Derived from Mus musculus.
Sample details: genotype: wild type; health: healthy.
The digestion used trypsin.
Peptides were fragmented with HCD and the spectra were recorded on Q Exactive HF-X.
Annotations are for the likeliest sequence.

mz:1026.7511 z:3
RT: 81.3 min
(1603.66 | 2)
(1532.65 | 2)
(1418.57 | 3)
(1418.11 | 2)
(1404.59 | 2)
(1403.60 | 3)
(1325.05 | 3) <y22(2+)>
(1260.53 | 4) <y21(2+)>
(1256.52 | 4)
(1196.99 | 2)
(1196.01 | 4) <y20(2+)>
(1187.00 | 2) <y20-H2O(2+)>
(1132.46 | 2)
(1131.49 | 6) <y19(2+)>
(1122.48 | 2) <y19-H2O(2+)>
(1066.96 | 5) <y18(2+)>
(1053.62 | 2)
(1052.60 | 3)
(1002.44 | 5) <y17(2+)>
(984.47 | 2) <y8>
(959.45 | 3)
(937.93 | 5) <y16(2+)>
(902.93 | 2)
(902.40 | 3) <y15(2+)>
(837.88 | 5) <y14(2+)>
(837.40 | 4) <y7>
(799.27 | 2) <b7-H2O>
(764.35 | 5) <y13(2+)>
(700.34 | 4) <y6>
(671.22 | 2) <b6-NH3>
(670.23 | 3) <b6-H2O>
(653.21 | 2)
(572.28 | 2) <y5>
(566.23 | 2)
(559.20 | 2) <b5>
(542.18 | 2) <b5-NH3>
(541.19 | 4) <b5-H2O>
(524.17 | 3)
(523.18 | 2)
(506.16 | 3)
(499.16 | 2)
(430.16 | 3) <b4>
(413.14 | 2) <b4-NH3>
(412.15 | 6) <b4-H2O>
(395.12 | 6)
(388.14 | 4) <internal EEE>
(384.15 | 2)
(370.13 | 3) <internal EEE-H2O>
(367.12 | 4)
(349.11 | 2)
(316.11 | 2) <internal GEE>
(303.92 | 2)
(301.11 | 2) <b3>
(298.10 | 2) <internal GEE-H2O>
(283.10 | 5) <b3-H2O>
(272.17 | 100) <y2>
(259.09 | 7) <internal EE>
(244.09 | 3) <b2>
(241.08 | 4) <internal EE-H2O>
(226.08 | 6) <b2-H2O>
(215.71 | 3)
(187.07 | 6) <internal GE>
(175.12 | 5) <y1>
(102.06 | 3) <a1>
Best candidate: ENGEEEEEEEAEFGEEDLFHQQGDPR
ID confidence: 99%
Alternatives: -
Formula: C127H180N34O56; Precursor mass error: +1.0 ppm; Share of listed intensity explained: 79%; Backbone bonds with an ion: 18 of 25; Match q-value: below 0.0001; Protein: Lamin-B2 (Lmnb2, P21619); Position in protein: 562-587; Species: Mus musculus; Precursor neutral mass: 3077.231 Da; Residues the ladder does not order: E1-N2, G14-L18, Q22-D24